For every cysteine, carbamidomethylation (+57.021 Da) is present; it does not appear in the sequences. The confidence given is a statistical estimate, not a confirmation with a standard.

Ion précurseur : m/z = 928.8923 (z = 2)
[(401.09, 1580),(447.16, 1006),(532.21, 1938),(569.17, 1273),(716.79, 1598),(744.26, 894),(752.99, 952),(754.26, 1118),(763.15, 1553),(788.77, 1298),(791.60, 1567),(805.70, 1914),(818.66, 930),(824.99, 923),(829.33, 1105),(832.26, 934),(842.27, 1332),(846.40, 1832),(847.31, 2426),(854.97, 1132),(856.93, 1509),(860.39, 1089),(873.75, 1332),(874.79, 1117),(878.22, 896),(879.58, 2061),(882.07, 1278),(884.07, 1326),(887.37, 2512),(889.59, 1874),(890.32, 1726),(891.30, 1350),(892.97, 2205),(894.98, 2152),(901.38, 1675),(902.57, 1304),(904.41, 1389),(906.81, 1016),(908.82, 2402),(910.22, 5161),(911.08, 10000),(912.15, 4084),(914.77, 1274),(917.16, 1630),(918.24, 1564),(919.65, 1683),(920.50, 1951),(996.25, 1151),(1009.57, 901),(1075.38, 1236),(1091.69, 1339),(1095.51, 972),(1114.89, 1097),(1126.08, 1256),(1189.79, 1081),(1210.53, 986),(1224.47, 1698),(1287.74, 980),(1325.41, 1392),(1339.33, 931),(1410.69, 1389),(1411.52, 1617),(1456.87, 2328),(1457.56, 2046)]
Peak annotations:
* 401.09 = y3 +PER
* 532.21 = y4 +M
* 1095.51 = y9
* 1224.47 = y10 +E
* 1410.69 = y11 +W
* 447.16 = b4
* 1325.41 = b11
* 744.26 = b6-H2O
Suggested sequence: DPAYWESAEEFMPER
P(correct): 90%
Elemental formula: C83H113N19O28S; Cleavages seen: 5 of 14; Residues whose order the peaks leave open: D1-Y4, S7-F11, P13-R15

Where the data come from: The digest was prepared with trypsin. MS2 fragmentation method: CID. Expect fragment mass errors of up to 0.5 m/z.